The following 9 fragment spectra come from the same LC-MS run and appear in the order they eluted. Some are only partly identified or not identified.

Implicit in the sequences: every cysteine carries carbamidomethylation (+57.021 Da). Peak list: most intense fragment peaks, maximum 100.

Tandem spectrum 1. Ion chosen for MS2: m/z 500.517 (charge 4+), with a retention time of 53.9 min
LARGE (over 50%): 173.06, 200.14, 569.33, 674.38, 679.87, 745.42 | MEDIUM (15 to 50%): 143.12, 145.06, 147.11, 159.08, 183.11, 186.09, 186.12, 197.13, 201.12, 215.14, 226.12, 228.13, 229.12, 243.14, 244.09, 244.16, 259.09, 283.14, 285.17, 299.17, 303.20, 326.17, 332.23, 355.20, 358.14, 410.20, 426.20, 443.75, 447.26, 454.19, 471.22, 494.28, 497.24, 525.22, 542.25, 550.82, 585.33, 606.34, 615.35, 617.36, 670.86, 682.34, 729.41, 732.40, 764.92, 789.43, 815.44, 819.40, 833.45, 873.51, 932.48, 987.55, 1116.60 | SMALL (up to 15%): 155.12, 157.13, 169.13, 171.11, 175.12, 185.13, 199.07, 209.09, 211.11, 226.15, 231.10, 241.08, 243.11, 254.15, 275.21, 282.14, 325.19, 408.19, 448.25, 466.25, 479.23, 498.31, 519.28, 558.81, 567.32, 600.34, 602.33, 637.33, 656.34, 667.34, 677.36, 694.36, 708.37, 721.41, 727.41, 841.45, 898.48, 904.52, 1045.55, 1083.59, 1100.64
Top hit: N(deam)GANLAVEEINKAGGIDGKK
Est. probability: 0.90
Explained intensity: 59%
Cleavages seen: 17 of 19
Source protein: ABC transporter substrate-binding protein (IGS65_000420, A0AAX1K2I9)
Position in protein: 61-80
Protein's organism: Streptococcus mutans
Residues whose order the peaks leave open: N1-G2, G15-I16
Peak assignments: y8 745.42, y7 674.38, int KA 200.14, y13^2 679.87, b2 173.06, y3 332.23, y12^2 615.35, b5 471.22, int NL 228.13, y1 147.11, y13-18^2 670.86, y11^2 550.82, int VE-28 201.12, y14^2 729.41, y4 447.26, y10 987.55, int AV-28 143.12, int VE 229.12, int ANL 299.17, b3 244.09, int EE 259.09, int GK 186.12, b6-17 525.22, y9 873.51, int AN 186.09, y10^2 494.28, y15^2 764.92, b5-17 454.19, b4 358.14, y12-18^2 606.34, int NK 243.14, a2 145.06, y6 617.36, y2 275.21, int EE-28 231.10, y11 1100.64, int AV 171.11, int LA 185.13, int GAN 243.11, int EE-18 241.08, int LA-28 157.13, y6-17 600.34, y8-18 727.41, int VE-18 211.11

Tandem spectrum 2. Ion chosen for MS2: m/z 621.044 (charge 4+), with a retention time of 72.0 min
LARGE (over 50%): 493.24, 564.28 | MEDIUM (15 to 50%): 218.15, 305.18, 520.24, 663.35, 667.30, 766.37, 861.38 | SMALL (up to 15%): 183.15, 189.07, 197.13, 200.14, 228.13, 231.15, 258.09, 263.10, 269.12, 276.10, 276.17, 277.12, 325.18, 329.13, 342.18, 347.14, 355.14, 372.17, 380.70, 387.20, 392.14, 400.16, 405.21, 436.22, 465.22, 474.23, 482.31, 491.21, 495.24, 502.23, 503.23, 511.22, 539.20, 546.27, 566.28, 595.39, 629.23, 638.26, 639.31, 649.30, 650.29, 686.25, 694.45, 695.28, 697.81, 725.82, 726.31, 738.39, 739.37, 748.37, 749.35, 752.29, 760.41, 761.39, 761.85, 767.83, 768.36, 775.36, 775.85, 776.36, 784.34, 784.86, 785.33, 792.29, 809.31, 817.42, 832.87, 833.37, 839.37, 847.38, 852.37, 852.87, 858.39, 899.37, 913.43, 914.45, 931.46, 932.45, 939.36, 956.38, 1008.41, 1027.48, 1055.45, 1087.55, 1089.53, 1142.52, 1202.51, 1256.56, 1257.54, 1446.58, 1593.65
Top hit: KFEDFVFNDN(deam)HGVNGPVAGMSAK
Est. probability: 0.90
Explained intensity: 74%
Cleavages seen: 20 of 22
Source protein: Aldehyde-alcohol dehydrogenase (adhE, A0AAX1K2M4)
Position in protein: 292-314
Protein's organism: Streptococcus mutans
Residues whose order the peaks leave open: K1-F2, A22-K23
Peak assignments: y6 564.28, y5 493.24, b5 667.30, b15^2 861.38, y7 663.35, b6 766.37, y3 305.18, b4 520.24, y2 218.15, b15-17^2 852.87, y4 436.22, y8^2 380.70, int FED 392.14, b12^2 726.31, y17^2 858.39, b3 405.21, y9 817.42, y8 760.41, b13^2 775.85, b4-18 502.23, b15-18^2 852.37, b5-18 649.30, b7 913.43, y12 1087.55, b11^2 697.81, y16^2 784.86, y10 931.46, int NGP 269.12, b2 276.17, b14^2+i 833.37, int GMS 276.10, int GMS-18 258.09, a5 639.31, b10 1257.54, y2-18 200.14, b14^2 832.87, int AGMS 347.14, y6-18 546.27, y10-17 914.45, int GM 189.07, b3-18 387.20, int VAG 228.13, int EDFV 491.21, b6-18 748.37, b6-17 749.35, int GPVA 325.18, int PV 197.13, b8 1027.48, b9 1142.52, int DF 263.10, b5-17 650.29, int FE 277.12

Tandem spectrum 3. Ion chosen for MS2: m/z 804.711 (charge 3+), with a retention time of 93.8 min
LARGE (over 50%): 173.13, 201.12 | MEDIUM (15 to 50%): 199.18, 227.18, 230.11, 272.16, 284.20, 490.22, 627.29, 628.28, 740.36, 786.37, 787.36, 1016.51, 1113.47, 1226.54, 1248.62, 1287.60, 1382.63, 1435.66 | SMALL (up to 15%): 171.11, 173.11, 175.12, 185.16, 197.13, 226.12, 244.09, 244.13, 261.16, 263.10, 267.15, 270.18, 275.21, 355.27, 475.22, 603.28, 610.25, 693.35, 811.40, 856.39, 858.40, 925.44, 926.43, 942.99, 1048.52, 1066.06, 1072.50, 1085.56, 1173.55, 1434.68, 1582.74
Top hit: SLAATQEEFFNTFNALHDNNK selected as M+1
Est. probability: 0.40
Alternatives: SLAATQEEFFN(deam)TFNALHDNNK 0.25; SLAATQ(deam)EEFFNTFNALHDNNK 0.05
Peak assignments (best match): a2 173.13, b2 201.12, b3 272.16, y5 627.29, y4 490.22, y6 740.36, y11 1287.60, int TQ 230.11, y12 1434.68, y10 1173.55, y9 1072.50, y7 811.40, b14-18 1582.74, y8 925.44, y2 261.16, y5-17 610.25, y2-17 244.13

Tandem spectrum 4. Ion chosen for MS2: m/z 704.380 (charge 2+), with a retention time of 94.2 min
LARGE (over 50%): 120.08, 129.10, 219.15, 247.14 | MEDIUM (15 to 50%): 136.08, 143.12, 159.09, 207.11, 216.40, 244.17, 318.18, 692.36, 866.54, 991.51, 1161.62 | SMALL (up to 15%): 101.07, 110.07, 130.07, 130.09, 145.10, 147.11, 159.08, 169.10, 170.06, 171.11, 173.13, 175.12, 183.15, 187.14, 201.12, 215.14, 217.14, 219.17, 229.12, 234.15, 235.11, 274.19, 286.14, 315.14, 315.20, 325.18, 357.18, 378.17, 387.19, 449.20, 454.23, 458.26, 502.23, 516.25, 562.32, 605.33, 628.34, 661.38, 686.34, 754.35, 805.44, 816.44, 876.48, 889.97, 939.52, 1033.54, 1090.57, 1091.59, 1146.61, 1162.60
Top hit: FVAVDALSFE(me)APK
Est. probability: 0.90
Explained intensity: 72%
Cleavages seen: 11 of 12
Source protein: Large ribosomal subunit protein uL4 (rplD, A0AAX1K1J5)
Position in protein: 123-135
Protein's organism: Streptococcus mutans
Residues whose order the peaks leave open: F1-V2
Peak assignments: immonium F 120.08, a2 219.15, b2 247.14, y1-18 129.10, b3 318.18, y2 244.17, y11 1161.62, y9 991.51, int SF-28 207.11, y6 692.36, int VA-28 143.12, int VA 171.11, y1 147.11, y3 315.20, y8 876.48, y7 805.44, int SF 235.11, y10 1090.57, y4 458.26, int AVD 286.14, y1-17 130.09, int LS 201.12, int SFE(me) 378.17, int AP 169.10, int AVDA 357.18, int DALS 387.19, int LS-28 173.13, int SFE(me)A 449.20, y5 605.33

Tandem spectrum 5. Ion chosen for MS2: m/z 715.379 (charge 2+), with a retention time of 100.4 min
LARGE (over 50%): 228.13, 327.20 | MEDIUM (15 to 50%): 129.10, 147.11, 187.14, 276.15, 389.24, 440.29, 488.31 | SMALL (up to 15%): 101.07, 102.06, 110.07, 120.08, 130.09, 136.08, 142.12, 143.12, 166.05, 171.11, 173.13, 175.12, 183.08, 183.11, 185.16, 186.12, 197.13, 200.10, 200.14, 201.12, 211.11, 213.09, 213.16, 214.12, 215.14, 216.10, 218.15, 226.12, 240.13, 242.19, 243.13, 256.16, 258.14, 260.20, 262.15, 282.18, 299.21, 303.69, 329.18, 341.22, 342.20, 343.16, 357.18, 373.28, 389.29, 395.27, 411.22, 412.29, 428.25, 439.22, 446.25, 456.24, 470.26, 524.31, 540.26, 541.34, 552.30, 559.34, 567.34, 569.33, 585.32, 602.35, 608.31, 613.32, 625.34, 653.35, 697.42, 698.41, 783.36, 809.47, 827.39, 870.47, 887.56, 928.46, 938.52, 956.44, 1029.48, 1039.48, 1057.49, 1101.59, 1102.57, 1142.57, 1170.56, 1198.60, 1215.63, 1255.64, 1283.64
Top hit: TINYEAIETLLK + a sodium ion in place of a proton (+21.982 Da) (site open)
Est. probability: 0.90
Peak assignments: a2 187.14, y1-18 129.10, y1 147.11, y10 1215.63, y2 260.20, b2 215.14, y1-17 130.09, a10 1142.57, b10 1170.56, b9 1057.49, y9 1101.59, b8 956.44, immonium Y 136.08, y8 938.52, y2-18 242.19, b11 1283.64, immonium E 102.06, b3 329.18, y3 373.28, b9-18 1039.48, y10^2 608.31, y10-17 1198.60, b2-18 197.13, b7 827.39

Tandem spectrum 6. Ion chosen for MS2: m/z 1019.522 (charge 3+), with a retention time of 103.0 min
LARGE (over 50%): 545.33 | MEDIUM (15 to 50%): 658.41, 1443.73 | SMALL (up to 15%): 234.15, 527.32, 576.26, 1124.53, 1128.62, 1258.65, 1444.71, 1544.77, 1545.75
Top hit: QAVDENKNEIVSALTGEENDLQLPTLSK selected as M+1
Est. probability: 0.30
Alternatives: QAVDENKNELVSALTGEENDLQLPTLSK selected as M+1 0.30
The I/L forms fit the peaks equally well.
Peak assignments (best match): y5 545.33, y13 1443.73, y6 658.41, y2 234.15, y14 1544.77, b10-17 1124.53, y10 1128.62, y5-18 527.32

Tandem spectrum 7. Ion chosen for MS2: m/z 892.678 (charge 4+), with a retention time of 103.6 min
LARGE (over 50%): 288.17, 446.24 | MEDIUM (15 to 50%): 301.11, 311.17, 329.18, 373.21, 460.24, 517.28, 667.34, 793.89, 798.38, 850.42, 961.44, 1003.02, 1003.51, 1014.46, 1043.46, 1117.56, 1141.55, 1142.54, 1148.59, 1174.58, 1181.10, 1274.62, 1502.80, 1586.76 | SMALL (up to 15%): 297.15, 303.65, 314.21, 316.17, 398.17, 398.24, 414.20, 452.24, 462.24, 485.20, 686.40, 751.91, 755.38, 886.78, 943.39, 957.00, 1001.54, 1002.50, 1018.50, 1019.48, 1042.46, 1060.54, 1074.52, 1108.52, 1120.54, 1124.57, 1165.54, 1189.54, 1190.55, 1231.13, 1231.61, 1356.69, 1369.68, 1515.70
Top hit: DGQIIEQGNHQSLLADKGFYYDLYMSQFSAK selected as M+1
Est. probability: 0.60
Alternatives: DGQIIEQGN(deam)HQSLLADKGFYYDLYMSQFSAK 0.20; DGQIIEQGNHQ(deam)SLLADKGFYYDLYMSQFSAK 0.05; DGQIIEQ(deam)GNHQSLLADKGFYYDLYMSQFSAK 0.05
A deamidated peptide is hard to tell from a heavier isotope of the unmodified one.
Source protein: ABC transporter ATP-binding protein (IGS65_003640, A0AAX1K461)
Position in protein: 558-588
Protein's organism: Streptococcus mutans
Peak assignments (best match): b3 301.11, y8 961.44, y6 667.34, b15-18^2 793.89, y7 798.38, y9 1074.52, y20-17^2 1165.54, y10+i 1190.55, y10 1189.54, y12 1515.70, b4 414.20, y4 452.24

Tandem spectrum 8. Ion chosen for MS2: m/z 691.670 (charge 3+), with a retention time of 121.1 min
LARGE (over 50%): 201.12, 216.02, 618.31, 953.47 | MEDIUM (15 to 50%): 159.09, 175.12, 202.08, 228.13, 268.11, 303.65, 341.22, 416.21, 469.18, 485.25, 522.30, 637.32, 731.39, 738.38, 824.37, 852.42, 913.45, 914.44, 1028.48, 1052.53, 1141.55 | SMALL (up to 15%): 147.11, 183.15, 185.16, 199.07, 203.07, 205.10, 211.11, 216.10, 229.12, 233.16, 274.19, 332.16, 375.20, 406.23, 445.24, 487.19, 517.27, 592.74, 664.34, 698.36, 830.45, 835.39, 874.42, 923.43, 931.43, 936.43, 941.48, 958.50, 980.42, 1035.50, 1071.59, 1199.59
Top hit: DISDSISNVLDSQNVFYR selected as M+1
Est. probability: 0.90
Explained intensity: 25%
Cleavages seen: 7 of 17
Source protein: Aminotransferase class III-fold pyridoxal phosphate-dependent enzyme (IGS65_005980, A0AAX1K179)
Position in protein: 325-342
Protein's organism: Streptococcus mutans
Residues whose order the peaks leave open: D1-I2, S3-V9, S12-Q13, N14-V15, F16-Y17
Peak assignments: a2 201.12, y8 1028.48, y1 175.12, y9 1141.55, y7 913.45, y3 485.25, y5 698.36, b2 229.12, b9 931.43, b2-18 211.11

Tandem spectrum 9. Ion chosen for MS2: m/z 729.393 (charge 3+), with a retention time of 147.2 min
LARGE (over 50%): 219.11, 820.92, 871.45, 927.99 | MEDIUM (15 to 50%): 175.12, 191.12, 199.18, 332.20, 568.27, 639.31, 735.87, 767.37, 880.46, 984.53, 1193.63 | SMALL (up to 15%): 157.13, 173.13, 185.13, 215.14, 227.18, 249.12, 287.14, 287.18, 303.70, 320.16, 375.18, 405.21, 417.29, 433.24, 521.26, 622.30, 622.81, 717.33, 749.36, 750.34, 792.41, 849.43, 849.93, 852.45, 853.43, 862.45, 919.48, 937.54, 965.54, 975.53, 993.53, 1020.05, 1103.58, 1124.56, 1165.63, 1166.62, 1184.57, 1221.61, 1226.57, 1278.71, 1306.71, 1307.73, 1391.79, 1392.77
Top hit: unassigned

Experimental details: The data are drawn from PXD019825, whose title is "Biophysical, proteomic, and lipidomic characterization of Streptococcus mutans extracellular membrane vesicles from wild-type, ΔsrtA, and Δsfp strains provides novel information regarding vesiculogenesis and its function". The sample derives from Streptococcus mutans serotype C. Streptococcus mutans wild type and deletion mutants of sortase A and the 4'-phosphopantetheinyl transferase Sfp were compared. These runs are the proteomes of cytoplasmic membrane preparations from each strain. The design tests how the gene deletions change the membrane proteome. Sample conditions: material: cytoplasmic membrane; medium: Terleckyj defined medium; genotype: srtA deletion. Peptides were produced with trypsin as the protease. Instrument | Q Exactive HF.